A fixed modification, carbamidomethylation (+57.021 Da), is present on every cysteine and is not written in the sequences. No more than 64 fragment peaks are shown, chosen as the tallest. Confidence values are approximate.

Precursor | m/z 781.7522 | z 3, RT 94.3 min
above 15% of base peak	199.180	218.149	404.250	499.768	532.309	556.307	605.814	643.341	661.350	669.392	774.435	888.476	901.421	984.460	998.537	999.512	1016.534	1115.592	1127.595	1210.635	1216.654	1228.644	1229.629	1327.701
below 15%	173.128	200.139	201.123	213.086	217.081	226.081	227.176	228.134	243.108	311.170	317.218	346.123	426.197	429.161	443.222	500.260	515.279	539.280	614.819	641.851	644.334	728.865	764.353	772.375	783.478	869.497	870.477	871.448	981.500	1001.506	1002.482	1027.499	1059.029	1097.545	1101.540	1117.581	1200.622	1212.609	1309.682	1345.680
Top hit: LIKEGQISEETVQNIEQSVAK
Confidence in the match: 0.99
Monoisotopic mass: 2342.2329 Da
Cleavages seen: 14 of 20
Order taken from the database: K3-Q6, I7-S8, A20-K21
Peak assignments:
| m/z | ion |
|---|---|
| 888.476 | y8 |
| 1016.534 | y9 |
| 661.350 | y6 |
| 999.512 | y9-17 |
| 774.435 | y7 |
| 199.180 | a2 |
| 1115.592 | y10 |
| 532.309 | y5 |
| 218.149 | y2 |
| 404.250 | y4 |
| 499.768 | y9-18^2 |
| 998.537 | b9 |
| 669.392 | b6 |
| 643.341 | y6-18 |
| 1210.635 | b11-18 |
| 1127.595 | b10 |
| 1216.654 | y11 |
| 1228.644 | b11 |
| 605.814 | b11-18^2 |
| 1327.701 | b12 |
| 227.176 | b2 |
| 228.134 | internal VQ |
| 200.139 | y2-18 |
| 871.448 | y8-17 |
| 217.081 | internal SE |
| 772.375 | y14-18^2 |
| 515.279 | y5-17 |
| 869.497 | b8 |
| 317.218 | y3 |
| 201.123 | y2-17 |
| 443.222 | internal KEGQ |
| 243.108 | internal QN |
| 500.260 | y9-17^2 |
| 1345.680 | y12 |
| 346.123 | internal SEE |
| 870.477 | y8-18 |
| 1059.029 | y19^2 |
| 644.334 | y6-17 |
| 1309.682 | b12-18 |
| 728.865 | y13-18^2 |
| 614.819 | b11^2 |

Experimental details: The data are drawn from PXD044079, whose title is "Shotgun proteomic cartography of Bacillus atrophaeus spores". The sample originates from Bacillus atrophaeus ATCC 9372. Conditions of this sample: strain: ATCC 9372; material: spores; extract: SDS-PAGE single band, trypsin digest. Digestion protease: trypsin. Mass spectrometer: Q Exactive HF.